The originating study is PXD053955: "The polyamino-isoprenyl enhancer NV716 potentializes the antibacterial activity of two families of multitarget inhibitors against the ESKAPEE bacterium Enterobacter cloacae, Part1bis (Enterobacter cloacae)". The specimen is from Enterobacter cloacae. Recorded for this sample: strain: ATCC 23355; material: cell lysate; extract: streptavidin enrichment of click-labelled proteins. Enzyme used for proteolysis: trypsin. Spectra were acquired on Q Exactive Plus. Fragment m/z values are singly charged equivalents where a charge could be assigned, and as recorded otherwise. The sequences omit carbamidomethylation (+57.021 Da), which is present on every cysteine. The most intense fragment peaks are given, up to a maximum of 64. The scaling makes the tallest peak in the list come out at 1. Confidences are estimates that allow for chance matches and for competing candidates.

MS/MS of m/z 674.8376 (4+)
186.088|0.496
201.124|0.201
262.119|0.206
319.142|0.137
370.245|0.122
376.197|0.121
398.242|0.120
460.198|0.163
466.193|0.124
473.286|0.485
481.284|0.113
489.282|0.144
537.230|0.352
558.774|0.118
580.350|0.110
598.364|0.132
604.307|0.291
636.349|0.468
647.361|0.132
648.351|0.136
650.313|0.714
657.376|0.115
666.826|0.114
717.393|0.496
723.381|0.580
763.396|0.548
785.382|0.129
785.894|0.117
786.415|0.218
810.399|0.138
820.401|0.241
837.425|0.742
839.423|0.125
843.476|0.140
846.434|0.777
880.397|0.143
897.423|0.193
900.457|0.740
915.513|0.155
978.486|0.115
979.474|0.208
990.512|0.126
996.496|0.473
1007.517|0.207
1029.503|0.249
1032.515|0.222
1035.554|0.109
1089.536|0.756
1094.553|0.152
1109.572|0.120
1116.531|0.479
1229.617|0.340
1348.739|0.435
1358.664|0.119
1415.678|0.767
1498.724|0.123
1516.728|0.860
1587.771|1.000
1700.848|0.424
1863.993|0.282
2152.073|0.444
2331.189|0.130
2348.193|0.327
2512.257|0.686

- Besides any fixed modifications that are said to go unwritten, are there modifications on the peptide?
  Negative.

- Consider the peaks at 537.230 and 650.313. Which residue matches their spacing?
  Observed difference: 113.083. Matching residue: leucine or isoleucine (L/I). Residue mass: 113.084.

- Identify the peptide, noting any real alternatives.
  1. ANYPVHQSVIATGELSEHILAMCR 99%

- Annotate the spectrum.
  {"186.088": "b2", "201.124": "int. LS", "466.193": "y3", "537.230": "y4", "558.774": "y9(2+)", "648.351": "int. PVHQSV", "650.313": "y5", "763.396": "y6", "785.382": "y14-18(2+)", "810.399": "b7", "880.397": "b8-17", "897.423": "b8", "900.457": "y7", "978.486": "b9-18", "979.474": "b9-17", "996.496": "b9", "1029.503": "y8", "1109.572": "b10", "1116.531": "y9", "1229.617": "y10", "1358.664": "y11", "1415.678": "y12", "1498.724": "y13-18", "1516.728": "y13", "1587.771": "y14", "1700.848": "y15", "2152.073": "y19", "2331.189": "y21-17", "2348.193": "y21"}